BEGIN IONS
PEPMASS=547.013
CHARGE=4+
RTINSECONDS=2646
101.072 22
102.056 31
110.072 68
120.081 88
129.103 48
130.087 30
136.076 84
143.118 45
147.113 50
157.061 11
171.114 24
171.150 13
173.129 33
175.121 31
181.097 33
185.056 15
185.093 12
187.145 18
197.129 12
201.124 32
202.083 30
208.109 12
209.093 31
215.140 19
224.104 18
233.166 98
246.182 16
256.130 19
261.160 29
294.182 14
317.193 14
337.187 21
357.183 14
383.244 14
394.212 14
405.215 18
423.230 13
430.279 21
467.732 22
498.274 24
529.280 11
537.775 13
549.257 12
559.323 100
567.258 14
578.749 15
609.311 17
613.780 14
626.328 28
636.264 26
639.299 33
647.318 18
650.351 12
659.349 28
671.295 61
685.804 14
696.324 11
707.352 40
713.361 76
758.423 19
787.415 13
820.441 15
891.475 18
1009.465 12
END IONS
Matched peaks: {"147.11": "y1 +K", "246.18": "y2 +V", "383.24": "y3 +H", "498.27": "y4 +D", "626.33": "y5 +Q", "713.36": "y6 +S", "357.18": "y6++", "129.10": "y1-H2O", "130.09": "y1-NH3", "405.22": "y7-NH3++", "208.11": "b2-H2O", "209.09": "b2-NH3", "423.23": "b4-NH3", "650.35": "b6-H2O", "787.42": "b7-H2O", "394.21": "b7-H2O++", "467.73": "b8-H2O++", "549.26": "b9-H2O++", "613.78": "b10-H2O++", "671.30": "b11-H2O++", "101.07": "a1", "102.06": "imm(E)", "110.07": "imm(H)", "136.08": "imm(Y)"}
Best candidate: QPLTVEHM[+15.9949]YEDISQDHVK
Conf.: 90%
Alternatives: none
Molecular formula: C94H145N25O33S; Calculated monoisotopic mass: 2184.0157 Da; Bond coverage: 6 of 17; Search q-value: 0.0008; Protein's organism: Homo sapiens; Order not shown by the fragments: Q1-I12

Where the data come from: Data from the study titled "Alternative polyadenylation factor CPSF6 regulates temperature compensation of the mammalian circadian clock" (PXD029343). The sample was sourced from Homo sapiens. Sample conditions: strain: U-2 OS; material: cells. The proteins underwent trypsin digestion. Fragment spectra were generated by HCD and measured on Q Exactive HF.